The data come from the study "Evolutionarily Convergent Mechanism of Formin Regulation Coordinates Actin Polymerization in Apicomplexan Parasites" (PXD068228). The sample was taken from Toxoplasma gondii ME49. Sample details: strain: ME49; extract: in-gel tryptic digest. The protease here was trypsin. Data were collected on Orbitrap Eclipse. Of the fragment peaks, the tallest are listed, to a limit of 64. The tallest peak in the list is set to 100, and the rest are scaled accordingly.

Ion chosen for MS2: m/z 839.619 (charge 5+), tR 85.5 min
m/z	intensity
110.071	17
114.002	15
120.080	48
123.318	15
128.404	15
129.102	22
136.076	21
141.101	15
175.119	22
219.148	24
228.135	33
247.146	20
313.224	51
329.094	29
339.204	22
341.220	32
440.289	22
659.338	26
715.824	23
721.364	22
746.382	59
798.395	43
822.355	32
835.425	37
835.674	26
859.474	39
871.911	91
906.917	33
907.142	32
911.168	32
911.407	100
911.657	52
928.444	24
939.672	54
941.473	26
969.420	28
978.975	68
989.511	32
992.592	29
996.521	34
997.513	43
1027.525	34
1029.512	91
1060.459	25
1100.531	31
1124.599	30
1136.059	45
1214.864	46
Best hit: ESFNHPQFQTDVVKPLQLETIM[Oxidation]DQEVQHLSGGELQR
Match confidence: 0.90
Share of listed intensity explained: 37%; Cleavages seen: 11 of 35; Protein: ATP-binding cassette sub-family E member 1, putative (TGME49_216790, A0A125YMA1); Residues: 447-482
Assigned peaks: 110.07 -> imm H, 120.08 -> imm F, 175.12 -> y1, 339.20 -> PLQ internal, 659.34 -> y6, 715.82 -> b12 2+, 746.38 -> y7, 798.40 -> y14 2+, 822.36 -> b7-H2O, 859.47 -> y8, 871.91 -> y15 2+, 928.44 -> y16 2+, 969.42 -> b8-H2O, 978.98 -> y17 2+, 989.51 -> b17-H2O 2+, 996.52 -> y9, 1124.60 -> y10